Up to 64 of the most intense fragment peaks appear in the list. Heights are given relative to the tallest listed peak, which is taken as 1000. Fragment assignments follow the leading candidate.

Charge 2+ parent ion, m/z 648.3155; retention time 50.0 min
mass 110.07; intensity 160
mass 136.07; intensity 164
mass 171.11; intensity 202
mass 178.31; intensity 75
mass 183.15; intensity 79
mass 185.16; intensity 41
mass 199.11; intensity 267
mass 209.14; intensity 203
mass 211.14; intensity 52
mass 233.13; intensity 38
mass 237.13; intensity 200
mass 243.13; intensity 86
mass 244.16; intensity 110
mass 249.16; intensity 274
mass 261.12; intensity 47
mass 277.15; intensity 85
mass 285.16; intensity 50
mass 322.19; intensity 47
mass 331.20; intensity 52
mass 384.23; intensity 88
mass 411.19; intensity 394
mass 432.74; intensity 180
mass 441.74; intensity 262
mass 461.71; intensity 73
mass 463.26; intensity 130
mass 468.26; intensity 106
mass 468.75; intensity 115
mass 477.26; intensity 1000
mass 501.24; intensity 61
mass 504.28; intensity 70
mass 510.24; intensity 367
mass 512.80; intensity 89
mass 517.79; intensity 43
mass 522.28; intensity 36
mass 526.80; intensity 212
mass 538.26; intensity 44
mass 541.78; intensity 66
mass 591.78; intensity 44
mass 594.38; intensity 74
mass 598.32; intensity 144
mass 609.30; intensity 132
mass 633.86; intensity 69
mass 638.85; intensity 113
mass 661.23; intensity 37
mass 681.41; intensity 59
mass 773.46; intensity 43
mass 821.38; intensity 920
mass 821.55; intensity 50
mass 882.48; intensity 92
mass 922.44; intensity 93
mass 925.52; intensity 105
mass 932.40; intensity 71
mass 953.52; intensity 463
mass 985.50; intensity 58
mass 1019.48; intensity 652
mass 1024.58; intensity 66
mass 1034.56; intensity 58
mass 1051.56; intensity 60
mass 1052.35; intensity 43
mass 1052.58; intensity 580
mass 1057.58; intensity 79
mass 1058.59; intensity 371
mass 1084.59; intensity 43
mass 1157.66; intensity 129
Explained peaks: y2 +FR = 322.19; y4 +SE = 538.26; y5 +A = 609.30; y7 +PD = 821.38; y7 2+ = 411.19; y8 2+ +T = 461.71; y9 +P = 1019.48; y9 2+ = 510.24; y10 2+ +Y = 591.78; b2 +LY = 277.15; y9-H2O 2+ = 501.24; a2 = 249.16; Imm-Y = 136.07
Shortlist:
1. LYPTPDASEFR - high, 99%
PTMs: none | Molecular formula: C59H86N14O19 | Mass error: -2.3 ppm | Matched intensity: 32% | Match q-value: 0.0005 | Observed mass: 1294.616 Da | Stretches of unproven order: P5-D6, S8-E9, F10-R11

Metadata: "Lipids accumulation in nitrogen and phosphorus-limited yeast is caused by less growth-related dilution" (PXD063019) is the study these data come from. Organisms in this study: Yarrowia lipolytica and Rhodotorula toruloides. Conditions of this sample: strain: IFO0880; material: cells; method: label-free data-dependent acquisition, Orbitrap Fusion Lumos. Protein cleavage by trypsin. Dissociation method: HCD.